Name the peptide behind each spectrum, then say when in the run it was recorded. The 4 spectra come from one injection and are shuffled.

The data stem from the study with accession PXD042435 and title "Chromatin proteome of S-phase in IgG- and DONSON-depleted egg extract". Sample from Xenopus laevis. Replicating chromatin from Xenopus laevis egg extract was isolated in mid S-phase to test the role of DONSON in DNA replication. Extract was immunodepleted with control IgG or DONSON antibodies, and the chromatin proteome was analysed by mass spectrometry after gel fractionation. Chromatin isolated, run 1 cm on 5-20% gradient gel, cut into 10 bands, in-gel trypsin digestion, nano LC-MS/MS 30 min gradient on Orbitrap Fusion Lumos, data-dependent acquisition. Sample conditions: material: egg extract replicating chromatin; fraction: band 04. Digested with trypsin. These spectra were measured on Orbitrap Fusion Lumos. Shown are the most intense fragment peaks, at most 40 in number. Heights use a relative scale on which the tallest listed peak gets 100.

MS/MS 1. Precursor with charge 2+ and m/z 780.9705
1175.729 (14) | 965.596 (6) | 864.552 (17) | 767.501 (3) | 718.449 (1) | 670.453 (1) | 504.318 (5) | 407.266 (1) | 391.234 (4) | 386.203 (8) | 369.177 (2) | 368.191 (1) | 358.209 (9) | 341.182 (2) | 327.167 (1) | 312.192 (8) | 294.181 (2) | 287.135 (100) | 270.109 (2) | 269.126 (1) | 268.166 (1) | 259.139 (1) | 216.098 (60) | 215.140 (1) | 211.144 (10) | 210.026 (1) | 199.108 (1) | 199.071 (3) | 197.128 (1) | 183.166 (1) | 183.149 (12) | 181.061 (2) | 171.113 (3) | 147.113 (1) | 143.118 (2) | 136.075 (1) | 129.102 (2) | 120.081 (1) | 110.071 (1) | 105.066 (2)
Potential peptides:
* SQAVPITPPPVITLK, 99%
Ions assigned: y1-H2O 129.102, AV-CO internal 143.118, y1 147.113, AV internal 171.113, PI-CO internal 183.149, VP internal 197.128, b2-NH3 199.071, TP internal 199.108, PI internal 211.144, IT internal 215.140, b2 216.098, a3 259.139, AVP internal 268.166, b3-H2O 269.126, b3-NH3 270.109, b3 287.135, PPV internal 294.181, PIT internal 312.192, a4 358.209, b4-H2O 368.191, b4-NH3 369.177, b4 386.203, PPPV internal 391.234, PPVI internal 407.266, PPPVI internal 504.318, y6 670.453, y7 767.501, y8 864.552, y9 965.596, y11 1175.729
tR = 24.1 min

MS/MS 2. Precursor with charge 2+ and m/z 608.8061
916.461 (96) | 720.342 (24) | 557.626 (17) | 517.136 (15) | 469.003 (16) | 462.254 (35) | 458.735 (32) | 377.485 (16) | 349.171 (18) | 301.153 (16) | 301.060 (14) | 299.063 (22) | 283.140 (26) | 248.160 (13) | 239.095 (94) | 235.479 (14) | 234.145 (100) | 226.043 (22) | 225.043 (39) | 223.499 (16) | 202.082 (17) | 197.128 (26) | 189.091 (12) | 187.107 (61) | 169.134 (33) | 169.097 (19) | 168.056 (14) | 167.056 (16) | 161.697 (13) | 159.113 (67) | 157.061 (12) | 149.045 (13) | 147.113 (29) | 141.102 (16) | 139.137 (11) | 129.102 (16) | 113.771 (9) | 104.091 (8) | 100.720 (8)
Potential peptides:
* VSNPVEELDSK, 99%
Ions assigned: y1-H2O 129.102, y1 147.113, a2 159.113, b2-H2O 169.097, PV-CO internal 169.134, b2 187.107, PV internal 197.128, SN internal 202.082, y2 234.145, b3-H2O 283.140, b3 301.153, y3 349.171, y8 2+ 458.735, y4 462.254, y6 720.342, y8 916.461
tR = 19.2 min

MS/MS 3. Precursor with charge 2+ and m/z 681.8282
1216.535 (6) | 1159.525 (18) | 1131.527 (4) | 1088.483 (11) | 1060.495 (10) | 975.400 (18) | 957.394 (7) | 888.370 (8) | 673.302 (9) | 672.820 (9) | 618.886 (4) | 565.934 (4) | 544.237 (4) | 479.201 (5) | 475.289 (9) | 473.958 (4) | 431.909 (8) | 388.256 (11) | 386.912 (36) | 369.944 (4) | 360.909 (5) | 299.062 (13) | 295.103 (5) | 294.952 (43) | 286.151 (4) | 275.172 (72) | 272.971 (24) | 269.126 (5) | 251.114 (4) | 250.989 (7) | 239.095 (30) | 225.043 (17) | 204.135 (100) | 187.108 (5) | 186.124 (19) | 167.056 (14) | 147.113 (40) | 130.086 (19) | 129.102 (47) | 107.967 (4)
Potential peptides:
* EREEESQSLAGK, 99%
Ions assigned: y1-H2O 129.102, y1-NH3 130.086, y1 147.113, y2-H2O 186.124, y2-NH3 187.108, y2 204.135, b2-NH3 269.126, y3 275.172, b2 286.151, y4 388.256, y5 475.289, b8-H2O 2+ 479.201, b4 544.237, parent-H2O 2+ 672.820, b7 888.370, b8-H2O 957.394, b8 975.400, a9 1060.495, b9 1088.483, a10 1131.527, b10 1159.525, b11 1216.535
tR = 12.4 min

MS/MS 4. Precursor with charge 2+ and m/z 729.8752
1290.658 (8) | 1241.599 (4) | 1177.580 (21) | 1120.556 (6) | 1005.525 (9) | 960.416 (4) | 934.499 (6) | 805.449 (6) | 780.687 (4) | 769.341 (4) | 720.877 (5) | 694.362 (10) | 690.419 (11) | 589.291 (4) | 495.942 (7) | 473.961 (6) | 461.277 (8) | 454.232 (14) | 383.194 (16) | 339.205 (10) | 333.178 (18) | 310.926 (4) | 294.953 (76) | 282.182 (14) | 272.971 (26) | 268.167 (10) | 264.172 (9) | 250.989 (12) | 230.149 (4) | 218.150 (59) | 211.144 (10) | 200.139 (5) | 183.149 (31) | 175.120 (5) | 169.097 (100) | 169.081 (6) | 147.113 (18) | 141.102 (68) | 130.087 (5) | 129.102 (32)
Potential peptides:
* APLGDAEDTKKDAK, 99%
Ions assigned: y1-H2O 129.102, y1-NH3 130.087, a2 141.102, y1 147.113, b2 169.097, PL-CO internal 183.149, y2-H2O 200.139, PL internal 211.144, y2 218.150, TK internal 230.149, b3-H2O 264.172, PLG internal 268.167, b3 282.182, y3 333.178, b4 339.205, PLGD internal 383.194, b5 454.232, y4 461.277, y11 2+ 589.291, y6 690.419, y13 2+ 694.362, parent-H2O 2+ 720.877, b8 769.341, y7 805.449, y8 934.499, y9 1005.525, y10 1120.556, y11 1177.580, b12 1241.599, y12 1290.658
tR = 12.5 min